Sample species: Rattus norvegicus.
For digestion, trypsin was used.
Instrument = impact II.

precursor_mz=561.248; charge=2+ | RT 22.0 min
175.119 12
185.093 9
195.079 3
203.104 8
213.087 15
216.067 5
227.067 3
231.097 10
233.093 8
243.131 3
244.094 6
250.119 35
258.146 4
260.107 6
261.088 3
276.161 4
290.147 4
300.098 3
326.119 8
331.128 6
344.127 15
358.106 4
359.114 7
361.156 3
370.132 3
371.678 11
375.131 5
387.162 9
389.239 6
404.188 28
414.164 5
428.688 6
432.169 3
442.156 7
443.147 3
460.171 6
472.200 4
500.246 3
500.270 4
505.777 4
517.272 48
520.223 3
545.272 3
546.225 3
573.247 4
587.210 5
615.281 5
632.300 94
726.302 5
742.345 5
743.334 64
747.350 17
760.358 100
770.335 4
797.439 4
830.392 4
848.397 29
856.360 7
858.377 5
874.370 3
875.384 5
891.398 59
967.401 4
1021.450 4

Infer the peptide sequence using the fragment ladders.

The precursor sits at m/z 561.248 with charge 2+, so the neutral mass is 1120.481 Da.

The y ions, taken from the C-terminus, build up from water plus a proton (19.018):
y1 175.119: +156.101 = R
y2 290.147: +115.028 = D
y3 404.188: +114.041 = N
y4 517.272: +113.084 = L/I
y5 632.300: +115.028 = D
y6 760.358: +128.058 = Q
y7 891.398: +131.040 = M
The gap from the last y ion to the whole peptide (MH+) is 230.09, which corresponds to a gap that fits E + T, or M + V (order open)

Partial sequence: {230.09}MQDLNDR. Mass does not tell L from I, so L stands for either.

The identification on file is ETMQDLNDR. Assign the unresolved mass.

230.09 Da is ET, whose residues add up to 230.090.
The whole peptide comes to 1120.482 Da, against 1120.481 measured.

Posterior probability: 99%
Peak identities: 175.12 is y1, 290.15 is y2, 404.19 is y3, 517.27 is y4, 632.30 is y5, 760.36 is y6, 891.40 is y7, 231.10 is b2, 387.16 is y3-NH3, 500.25 is y4-NH3, 742.35 is y6-H2O, 743.33 is y6-NH3, 371.68 is y6-H2O²⁺, 874.37 is y7-NH3, 213.09 is b2-H2O, 344.13 is b3-H2O, 587.21 is b5-H2O, 203.10 is a2, 244.09 is internal-QD, 260.11 is internal-MQ, 361.16 is internal-TMQ, 375.13 is internal-MQD